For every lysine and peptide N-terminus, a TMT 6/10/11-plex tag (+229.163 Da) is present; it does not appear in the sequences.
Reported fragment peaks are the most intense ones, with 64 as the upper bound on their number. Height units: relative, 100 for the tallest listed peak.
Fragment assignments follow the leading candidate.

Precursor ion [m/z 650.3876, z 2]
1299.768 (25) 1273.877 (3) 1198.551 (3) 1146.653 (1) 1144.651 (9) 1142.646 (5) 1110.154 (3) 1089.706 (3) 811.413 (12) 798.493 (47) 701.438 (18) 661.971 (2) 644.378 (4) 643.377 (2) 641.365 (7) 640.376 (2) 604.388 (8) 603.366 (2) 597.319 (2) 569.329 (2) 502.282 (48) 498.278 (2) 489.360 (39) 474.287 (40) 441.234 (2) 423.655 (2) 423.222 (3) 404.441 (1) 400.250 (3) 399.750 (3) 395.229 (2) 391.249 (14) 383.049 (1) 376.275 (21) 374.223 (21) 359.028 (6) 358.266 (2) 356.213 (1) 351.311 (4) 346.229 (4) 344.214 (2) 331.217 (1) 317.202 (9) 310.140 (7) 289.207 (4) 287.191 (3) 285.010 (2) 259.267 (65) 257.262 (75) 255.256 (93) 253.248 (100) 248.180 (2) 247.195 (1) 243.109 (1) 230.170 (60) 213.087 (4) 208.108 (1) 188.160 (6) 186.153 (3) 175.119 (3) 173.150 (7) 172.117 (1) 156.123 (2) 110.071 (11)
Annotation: 376.275 (y1), 489.360 (y2), 604.388 (y3), 701.438 (y4), 798.493 (y5), 399.750 (y5 2+), 317.202 (b1), 374.223 (b2), 502.282 (b3), 811.413 (b6), 358.266 (y1-H2O), 356.213 (b2-H2O), 289.207 (a1), 346.229 (a2), 474.287 (a3), 1299.768 (precursor), 310.140 (internal PPD), 423.222 (internal PPDL), 230.170 (intact tag)
Candidate peptides:
1. SGQPPDLK 0.99
Molecular formula: C52[13C]8H100N12[15N]2O17
Calculated monoisotopic mass: 1298.7600 Da
Intensity explained: 44%
Bonds covered: 7 of 7
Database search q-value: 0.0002
Neutral mass: 1298.761 Da
Residues whose order the peaks leave open: none

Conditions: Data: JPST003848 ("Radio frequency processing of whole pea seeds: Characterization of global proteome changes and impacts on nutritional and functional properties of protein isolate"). Taxonomy: Lathyrus oleraceus subsp. oleraceus. Conditions of this sample: material: seed protein isolate. Proteins were subjected to digestion with trypsin. Tandem mass spectra were obtained on Q Exactive.